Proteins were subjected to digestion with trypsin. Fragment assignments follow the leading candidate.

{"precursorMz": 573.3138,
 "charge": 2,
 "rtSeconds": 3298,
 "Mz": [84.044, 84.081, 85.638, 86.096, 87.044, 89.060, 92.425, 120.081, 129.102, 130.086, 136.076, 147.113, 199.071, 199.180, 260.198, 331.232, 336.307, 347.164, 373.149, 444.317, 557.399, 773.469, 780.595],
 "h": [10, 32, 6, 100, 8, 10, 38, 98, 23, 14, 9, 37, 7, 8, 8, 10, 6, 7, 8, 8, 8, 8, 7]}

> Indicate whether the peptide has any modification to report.
Yes, the peptide has cyclisation to pyroglutamate on the N-terminus.

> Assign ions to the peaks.
imm L/I 86.096
imm F 120.081
y1 147.113
imm K-NH3 84.081
y1-H2O 129.102
y1-NH3 130.086
y3 331.232
a1 84.044
y5 557.399
b3 373.149
y2 260.198
y7 773.469
y4 444.317

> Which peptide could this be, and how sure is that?
(pyro)-QNFSEIIALK - near certain

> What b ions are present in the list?
b3.

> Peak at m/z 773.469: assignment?
The identity of the m/z 773.469 peak is y7: the last 7 residues (SEIIALK), charge 1+.